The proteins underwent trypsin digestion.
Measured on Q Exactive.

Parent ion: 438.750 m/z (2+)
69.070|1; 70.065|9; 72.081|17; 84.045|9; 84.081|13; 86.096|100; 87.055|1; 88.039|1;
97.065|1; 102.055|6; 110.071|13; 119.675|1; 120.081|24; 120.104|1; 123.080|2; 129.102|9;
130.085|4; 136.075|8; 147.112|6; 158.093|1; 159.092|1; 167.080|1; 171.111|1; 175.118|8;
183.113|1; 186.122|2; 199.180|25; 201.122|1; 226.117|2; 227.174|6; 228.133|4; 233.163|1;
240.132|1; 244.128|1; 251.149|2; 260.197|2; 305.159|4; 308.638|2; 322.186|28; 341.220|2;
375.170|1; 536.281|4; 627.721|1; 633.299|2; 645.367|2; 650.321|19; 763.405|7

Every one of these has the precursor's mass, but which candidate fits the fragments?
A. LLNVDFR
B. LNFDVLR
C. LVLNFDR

A. A count of matched b and y ions gives 7 for A, 3 for B and 2 for C.

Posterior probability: 0.95
Peak assignments:
mz,ion
72.08,immonium V
86.10,immonium L/I
87.06,immonium N
88.04,immonium D
120.08,immonium F
158.09,y1-NH3
175.12,y1
199.18,a2
227.17,b2
228.13,int. LN
305.16,y2-NH3
322.19,y2
341.22,b3
536.28,y4
633.30,y5-NH3
650.32,y5
763.41,y6